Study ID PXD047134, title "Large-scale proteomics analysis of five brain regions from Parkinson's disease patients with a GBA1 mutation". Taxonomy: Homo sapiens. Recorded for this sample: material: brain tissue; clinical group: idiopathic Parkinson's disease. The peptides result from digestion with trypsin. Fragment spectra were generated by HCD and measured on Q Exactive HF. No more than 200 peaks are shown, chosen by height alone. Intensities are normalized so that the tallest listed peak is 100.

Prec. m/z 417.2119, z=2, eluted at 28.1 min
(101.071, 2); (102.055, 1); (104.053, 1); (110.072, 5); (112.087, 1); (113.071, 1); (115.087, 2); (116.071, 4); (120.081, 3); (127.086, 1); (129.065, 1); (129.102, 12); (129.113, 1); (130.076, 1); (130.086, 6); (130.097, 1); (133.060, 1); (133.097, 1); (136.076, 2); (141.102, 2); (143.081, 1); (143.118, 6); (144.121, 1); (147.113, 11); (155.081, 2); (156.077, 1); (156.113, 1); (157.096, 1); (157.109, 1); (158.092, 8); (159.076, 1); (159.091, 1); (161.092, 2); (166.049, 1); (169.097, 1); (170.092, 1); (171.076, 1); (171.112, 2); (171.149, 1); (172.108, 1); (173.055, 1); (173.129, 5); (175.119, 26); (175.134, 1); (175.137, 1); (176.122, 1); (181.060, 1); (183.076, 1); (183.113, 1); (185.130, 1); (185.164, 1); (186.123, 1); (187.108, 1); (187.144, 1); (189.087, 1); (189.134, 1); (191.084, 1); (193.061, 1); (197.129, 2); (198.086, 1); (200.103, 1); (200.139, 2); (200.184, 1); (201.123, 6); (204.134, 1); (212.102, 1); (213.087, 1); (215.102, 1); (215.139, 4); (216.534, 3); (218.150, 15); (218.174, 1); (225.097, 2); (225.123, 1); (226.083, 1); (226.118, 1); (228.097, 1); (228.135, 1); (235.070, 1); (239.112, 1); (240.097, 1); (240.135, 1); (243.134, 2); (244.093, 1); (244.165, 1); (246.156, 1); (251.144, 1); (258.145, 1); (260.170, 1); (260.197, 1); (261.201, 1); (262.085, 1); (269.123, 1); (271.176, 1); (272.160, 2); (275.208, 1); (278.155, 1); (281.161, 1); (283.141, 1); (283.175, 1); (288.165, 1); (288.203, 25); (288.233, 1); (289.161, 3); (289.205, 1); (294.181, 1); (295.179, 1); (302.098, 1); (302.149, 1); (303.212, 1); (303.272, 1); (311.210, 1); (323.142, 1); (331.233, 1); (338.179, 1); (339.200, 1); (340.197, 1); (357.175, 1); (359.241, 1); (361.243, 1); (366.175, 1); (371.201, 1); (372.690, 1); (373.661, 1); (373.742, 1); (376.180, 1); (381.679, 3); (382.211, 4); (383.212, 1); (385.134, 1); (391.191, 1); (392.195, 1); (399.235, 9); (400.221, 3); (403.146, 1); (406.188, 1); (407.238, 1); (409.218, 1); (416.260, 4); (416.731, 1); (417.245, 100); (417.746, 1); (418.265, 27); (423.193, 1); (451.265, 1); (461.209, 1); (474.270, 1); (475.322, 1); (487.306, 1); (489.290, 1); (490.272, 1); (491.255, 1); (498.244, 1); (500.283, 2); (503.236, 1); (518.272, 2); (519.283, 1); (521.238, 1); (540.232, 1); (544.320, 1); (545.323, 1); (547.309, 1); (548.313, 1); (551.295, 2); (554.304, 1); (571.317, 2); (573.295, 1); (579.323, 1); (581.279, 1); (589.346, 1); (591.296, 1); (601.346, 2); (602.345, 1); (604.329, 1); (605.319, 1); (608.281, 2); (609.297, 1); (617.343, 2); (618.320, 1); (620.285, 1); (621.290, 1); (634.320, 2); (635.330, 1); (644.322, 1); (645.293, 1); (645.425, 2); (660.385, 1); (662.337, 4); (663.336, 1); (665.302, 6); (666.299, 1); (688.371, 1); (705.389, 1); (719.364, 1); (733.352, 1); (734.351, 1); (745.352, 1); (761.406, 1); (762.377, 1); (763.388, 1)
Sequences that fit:
- AQLENMK: 80%
- AQVMQEK: 10%
Measured neutral mass: 832.409 Da
Peak assignments (first sequence):
m/z 101.07: Q immonium
m/z 102.06: E immonium
m/z 104.05: M immonium
m/z 129.10: y1-H2O+
m/z 130.09: y1-NH3+
m/z 147.11: y1+
m/z 172.11: a2+
m/z 183.08: b2-NH3+
m/z 200.10: b2+
m/z 278.16: y2+
m/z 295.18: b3-H2O+
m/z 372.69: y6-H2O++
m/z 392.20: y3+
m/z 521.24: y4+
m/z 634.32: y5+
m/z 745.35: y6-NH3+
m/z 762.38: y6+